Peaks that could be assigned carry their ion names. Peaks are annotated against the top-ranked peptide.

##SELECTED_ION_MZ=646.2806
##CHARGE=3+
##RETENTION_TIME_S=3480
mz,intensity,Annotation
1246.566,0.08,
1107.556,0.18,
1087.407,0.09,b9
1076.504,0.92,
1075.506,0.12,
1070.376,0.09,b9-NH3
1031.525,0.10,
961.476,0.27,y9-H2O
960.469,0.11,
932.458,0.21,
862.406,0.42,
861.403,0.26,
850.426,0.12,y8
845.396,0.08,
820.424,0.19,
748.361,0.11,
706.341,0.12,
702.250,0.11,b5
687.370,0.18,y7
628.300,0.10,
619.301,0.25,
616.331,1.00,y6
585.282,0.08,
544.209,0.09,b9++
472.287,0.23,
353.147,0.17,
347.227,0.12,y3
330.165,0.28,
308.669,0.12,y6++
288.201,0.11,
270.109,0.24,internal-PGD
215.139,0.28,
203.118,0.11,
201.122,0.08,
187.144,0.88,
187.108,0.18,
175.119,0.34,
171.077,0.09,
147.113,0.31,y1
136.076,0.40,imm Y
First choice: C[Carbamidomethyl]PC[Carbamidomethyl]FHQGAEYAPGDTVK (90%)
Modifications: carbamidomethylation on C1 and carbamidomethylation on C3
Theoretical neutral mass: 1935.8244 Da
Share of listed intensity explained: 34%
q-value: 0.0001
Protein match: von Willebrand factor (Vwf, Q8CIZ8)
Taxon: Mus musculus
Precursor neutral mass: 1935.820 Da
Order not fixed by the main ion series: C1-H5, Q6-E9, P12-D14, T15-V16

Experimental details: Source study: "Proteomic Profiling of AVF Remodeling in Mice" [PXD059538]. The sample comes from Mus musculus. The study examines early vascular remodeling after arteriovenous fistula (AVF) creation in mice. Inferior vena cava tissue was collected at postoperative day 7 from AVF and sham-operated male mice and profiled by proteomics to find differentially expressed proteins and pathways. Saline-perfused IVC tissue flash-frozen, lysed in RIPA buffer, homogenized on ice, enzymatically digested; LC-MS/MS on Q Exactive HF. Experimental condition: material: inferior vena cava tissue; time: postoperative day 7. Digestion of the proteins employed trypsin. Instrument = Q Exactive HF.